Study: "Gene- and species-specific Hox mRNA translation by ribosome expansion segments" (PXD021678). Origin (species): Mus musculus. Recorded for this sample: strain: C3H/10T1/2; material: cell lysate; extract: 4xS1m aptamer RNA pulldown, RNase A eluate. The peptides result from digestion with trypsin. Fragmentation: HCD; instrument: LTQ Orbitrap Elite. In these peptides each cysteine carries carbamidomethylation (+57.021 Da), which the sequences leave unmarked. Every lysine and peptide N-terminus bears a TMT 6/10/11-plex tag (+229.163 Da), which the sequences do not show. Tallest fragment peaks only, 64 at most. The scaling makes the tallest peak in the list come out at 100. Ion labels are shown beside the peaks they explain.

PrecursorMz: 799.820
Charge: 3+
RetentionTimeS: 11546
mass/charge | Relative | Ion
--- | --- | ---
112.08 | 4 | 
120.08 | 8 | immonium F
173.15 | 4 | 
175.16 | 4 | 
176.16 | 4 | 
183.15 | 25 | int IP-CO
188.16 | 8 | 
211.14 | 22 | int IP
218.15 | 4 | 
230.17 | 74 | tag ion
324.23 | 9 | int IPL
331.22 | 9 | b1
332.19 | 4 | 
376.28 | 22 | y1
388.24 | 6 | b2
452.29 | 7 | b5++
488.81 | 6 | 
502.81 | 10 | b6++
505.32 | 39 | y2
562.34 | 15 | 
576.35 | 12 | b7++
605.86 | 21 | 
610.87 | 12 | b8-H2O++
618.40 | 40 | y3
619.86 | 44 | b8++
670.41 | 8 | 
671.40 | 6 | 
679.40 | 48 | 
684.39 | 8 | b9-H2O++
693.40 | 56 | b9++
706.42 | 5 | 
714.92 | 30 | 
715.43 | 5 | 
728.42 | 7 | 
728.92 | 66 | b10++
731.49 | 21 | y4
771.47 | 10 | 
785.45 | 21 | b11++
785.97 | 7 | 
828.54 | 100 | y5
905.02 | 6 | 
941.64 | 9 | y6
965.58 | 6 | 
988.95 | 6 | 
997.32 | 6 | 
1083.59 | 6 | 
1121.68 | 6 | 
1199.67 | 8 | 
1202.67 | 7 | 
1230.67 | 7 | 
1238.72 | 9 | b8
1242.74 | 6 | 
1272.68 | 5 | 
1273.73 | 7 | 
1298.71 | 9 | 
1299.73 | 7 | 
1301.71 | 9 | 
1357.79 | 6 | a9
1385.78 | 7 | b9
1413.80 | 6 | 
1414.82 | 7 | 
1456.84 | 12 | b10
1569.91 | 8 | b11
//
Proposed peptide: TGTGKTFSFAIPLIEK (prob. 99%)
Elemental formula: C104[13C]12H188N21[15N]3O29 | Monoisotopic mass: 2396.4288 Da | Bond coverage: 13 of 15 | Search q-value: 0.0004 | Taxon: Mus musculus | Precursor neutral mass: 2396.438 Da